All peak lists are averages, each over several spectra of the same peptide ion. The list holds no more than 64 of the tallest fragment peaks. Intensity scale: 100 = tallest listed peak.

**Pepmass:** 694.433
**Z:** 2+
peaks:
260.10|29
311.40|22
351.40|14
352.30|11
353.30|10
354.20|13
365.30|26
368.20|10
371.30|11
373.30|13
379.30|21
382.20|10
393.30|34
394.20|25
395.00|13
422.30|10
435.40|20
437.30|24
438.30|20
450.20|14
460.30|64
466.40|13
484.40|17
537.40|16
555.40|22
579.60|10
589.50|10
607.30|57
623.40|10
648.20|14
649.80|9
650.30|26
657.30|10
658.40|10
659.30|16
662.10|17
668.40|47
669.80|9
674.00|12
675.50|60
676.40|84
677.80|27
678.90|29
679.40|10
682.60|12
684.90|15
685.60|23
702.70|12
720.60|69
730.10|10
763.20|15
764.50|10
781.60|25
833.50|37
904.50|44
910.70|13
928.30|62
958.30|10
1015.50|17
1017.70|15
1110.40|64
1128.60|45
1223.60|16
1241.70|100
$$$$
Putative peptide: SLVALALIM[Oxidation]SLLK (confidence 99%)
PTMs: oxidation on M9
Monoisotopic mass: 1386.8520 Da
Matched intensity: 39%
Bonds covered: 9 of 12
Protein: Structural maintenance of chromosomes protein 2 (cut14, P41003)
Location: 1092-1104
Organism: Schizosaccharomyces pombe
Order not shown by the fragments: S1-A4
Peak annotations: y2 = 260.10 | y3 = 373.30 | y4 = 460.30 | y5 = 607.30 | y7 = 833.50 | y8 = 904.50 | y9 = 1017.70 | b4 = 371.30 | b5 = 484.40 | b6 = 555.40 | b7 = 668.40 | b8 = 781.60 | b10 = 1015.50 | b11 = 1128.60 | b12 = 1241.70 | b6-H2O = 537.40 | b7-H2O = 650.30 | precursor-H2O++ = 685.60

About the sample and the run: Sample source (organism): Schizosaccharomyces pombe. Ions fragmented via CID. Expect fragment mass errors of up to 0.5 m/z.